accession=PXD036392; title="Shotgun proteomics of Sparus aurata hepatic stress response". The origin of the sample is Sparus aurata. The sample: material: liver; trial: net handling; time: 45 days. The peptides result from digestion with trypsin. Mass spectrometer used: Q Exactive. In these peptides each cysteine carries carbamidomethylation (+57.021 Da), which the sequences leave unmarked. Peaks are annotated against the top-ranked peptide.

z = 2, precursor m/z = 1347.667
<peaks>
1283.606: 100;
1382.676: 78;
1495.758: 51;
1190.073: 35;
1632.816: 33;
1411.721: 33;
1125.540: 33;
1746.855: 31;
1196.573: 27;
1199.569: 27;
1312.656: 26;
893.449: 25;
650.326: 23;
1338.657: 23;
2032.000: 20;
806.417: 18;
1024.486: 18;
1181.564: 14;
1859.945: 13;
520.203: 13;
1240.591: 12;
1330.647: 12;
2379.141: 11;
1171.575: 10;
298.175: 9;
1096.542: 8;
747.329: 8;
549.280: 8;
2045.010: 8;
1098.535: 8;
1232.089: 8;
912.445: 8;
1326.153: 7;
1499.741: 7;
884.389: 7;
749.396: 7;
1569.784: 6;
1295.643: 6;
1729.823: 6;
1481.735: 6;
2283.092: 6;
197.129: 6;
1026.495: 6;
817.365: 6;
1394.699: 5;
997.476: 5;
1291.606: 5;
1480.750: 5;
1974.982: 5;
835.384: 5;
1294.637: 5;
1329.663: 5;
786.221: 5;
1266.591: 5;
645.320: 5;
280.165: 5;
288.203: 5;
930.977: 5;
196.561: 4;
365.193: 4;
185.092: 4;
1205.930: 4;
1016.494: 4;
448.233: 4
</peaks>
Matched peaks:
288.20: y2
448.23: y3
549.28: y4
650.33: y5
749.40: y6
806.42: y7
893.45: y8
1024.49: y9
1125.54: y10
1196.57: y11
1283.61: y12
1382.68: y13
1495.76: y14
1632.82: y15
1746.86: y16
1859.95: y17
1974.98: y18
2032.00: y19
1016.49: y19++
2379.14: y22
1190.07: y22++
1240.59: y23++
835.38: b8
1199.57: b11
1312.66: b12
1411.72: b13
1569.78: b15
2045.01: b20
1266.59: y12-NH3
1729.82: y16-NH3
1232.09: y23-NH3++
197.13: b2-H2O
298.18: b3-H2O
645.32: b6-H2O
817.37: b8-H2O
1181.56: b11-H2O
1294.64: b12-H2O
1394.70: b13-NH3
1480.75: b14-H2O
1481.74: b14-NH3
1171.58: a11
1338.66: p-H2O++
185.09: int. PS
365.19: int. LNH
520.20: int. PSYGD
1295.64: b12-H2O M+1
Rank 1: LTTPSYGDLNHLVSATMSGVTTCLR (confidence 99%)
Chemical formula: C114H188N32O39S2; Calculated mass: 2693.3153 Da; Explained intensity: 87%; Bond coverage: 20 of 24; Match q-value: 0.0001; Source protein: Tubulin beta chain (A0A671YHJ9); Location: 147-171; Species: Sparus aurata; Precursor neutral mass: 2693.319 Da